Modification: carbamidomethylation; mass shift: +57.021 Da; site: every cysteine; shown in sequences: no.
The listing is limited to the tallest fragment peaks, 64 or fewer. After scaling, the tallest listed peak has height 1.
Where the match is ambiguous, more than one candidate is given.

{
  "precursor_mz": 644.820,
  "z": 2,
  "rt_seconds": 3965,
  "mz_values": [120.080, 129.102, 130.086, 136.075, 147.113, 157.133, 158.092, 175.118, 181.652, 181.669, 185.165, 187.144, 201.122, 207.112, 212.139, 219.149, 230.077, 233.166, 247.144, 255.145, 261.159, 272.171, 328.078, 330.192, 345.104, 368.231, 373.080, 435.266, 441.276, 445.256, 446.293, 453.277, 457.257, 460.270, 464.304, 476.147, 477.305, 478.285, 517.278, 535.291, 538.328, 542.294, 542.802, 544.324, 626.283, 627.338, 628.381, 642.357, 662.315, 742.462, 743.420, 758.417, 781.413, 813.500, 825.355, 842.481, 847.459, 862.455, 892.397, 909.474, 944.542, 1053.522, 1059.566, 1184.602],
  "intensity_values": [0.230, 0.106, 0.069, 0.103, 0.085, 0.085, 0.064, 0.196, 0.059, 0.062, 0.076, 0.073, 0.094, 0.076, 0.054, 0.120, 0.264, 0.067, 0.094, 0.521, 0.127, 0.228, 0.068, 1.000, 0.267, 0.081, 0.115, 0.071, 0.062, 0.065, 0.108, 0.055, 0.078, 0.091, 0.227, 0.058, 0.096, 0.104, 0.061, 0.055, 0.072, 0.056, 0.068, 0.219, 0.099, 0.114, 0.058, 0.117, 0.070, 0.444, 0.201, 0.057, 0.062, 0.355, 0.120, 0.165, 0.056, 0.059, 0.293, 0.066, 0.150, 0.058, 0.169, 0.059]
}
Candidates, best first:
1. NDDMAVVVNGVR: almost certain
Modified residues: none
Formula: C52H89N17O19S
Bonds covered: 7 of 11
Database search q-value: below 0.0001
Observed mass: 1287.625 Da
Explained peaks: [(158.092, "y1-NH3"), (175.118, "y1"), (230.077, "b2"), (328.078, "b3-NH3"), (345.104, "b3"), (445.256, "y4"), (476.147, "b4"), (544.324, "y5"), (742.462, "y7"), (813.500, "y8"), (944.542, "y9"), (1059.566, "y10")]

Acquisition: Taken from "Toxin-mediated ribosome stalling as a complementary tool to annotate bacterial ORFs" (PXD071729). Origin (species): Mycobacterium tuberculosis H37Rv. Cultures induced with anhydrotetracycline 36 h, labelled with azidohomoalanine 12 h; newly synthesized proteins captured on alkyne click-chemistry resin, on-column trypsin digestion; label-free LC-MS/MS on Orbitrap Eclipse. Digested with trypsin. Tandem mass spectra were obtained on Orbitrap Eclipse.